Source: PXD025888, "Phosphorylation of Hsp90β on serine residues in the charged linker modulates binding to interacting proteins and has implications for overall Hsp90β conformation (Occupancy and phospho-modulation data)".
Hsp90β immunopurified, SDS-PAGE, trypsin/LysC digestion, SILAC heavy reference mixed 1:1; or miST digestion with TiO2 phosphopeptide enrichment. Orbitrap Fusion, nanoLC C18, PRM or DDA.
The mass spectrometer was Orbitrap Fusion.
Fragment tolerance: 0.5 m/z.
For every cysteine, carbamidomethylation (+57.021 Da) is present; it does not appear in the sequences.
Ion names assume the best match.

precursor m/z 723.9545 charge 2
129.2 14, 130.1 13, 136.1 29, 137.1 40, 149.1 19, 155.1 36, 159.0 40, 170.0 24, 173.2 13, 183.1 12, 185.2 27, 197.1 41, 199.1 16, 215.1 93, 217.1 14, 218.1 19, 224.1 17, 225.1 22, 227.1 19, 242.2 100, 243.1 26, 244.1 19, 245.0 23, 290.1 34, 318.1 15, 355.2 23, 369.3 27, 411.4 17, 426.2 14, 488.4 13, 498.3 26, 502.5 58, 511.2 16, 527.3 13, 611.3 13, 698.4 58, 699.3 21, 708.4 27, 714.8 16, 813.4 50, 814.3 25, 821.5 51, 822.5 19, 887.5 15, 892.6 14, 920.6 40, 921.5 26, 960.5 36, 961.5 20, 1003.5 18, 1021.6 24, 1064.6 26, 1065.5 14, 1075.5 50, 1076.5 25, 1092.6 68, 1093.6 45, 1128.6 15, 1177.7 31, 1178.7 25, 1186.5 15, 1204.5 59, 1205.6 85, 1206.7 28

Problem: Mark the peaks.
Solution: 137.1 y1-H2O; 155.1 y1; 224.1 y2-H2O; 225.1 y2-NH3; 242.2 y2; 355.2 y3; 411.4 b7++; 426.2 y4; 527.3 y5; 708.4 b6; 714.8 p-H2O++; 821.5 b7; 822.5 b7 13C; 920.6 b8; 1003.5 b9-H2O; 1021.6 b9; 1064.6 a10; 1092.6 b10; 1093.6 b10 13C; 1205.6 b11; 1206.7 b11 13C

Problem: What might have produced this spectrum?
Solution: IR(+10)VESLLVTAISK(+8)
Estimated confidence: high
Alternatives: none found